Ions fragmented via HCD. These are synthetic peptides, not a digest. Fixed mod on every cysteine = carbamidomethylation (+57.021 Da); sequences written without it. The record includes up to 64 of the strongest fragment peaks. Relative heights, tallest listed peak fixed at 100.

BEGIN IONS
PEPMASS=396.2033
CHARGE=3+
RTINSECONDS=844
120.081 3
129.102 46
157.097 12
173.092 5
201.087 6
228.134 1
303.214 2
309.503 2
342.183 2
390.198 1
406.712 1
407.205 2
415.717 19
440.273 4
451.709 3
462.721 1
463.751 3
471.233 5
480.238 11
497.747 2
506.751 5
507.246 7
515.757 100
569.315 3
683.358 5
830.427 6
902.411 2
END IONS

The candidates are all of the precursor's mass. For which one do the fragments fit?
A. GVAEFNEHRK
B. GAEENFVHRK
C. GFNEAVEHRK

Selected: A, GVAEFNEHRK. Matching the b and y ions to the spectrum gives 11 for A, 2 for B and 3 for C.

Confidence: confident
Identified fragments:
120.081  immonium F
129.102  a2
157.097  b2
173.092  int AE-CO
201.087  int AE
228.134  b3
303.214  y2
342.183  y5++
390.198  prec-H2O+++
406.712  y6-H2O++
407.205  y6-NH3++
415.717  y6++
440.273  y3
471.233  y7-H2O++
480.238  y7++
506.751  y8-H2O++
507.246  y8-NH3++
515.757  y8++
569.315  y4
683.358  y5
830.427  y6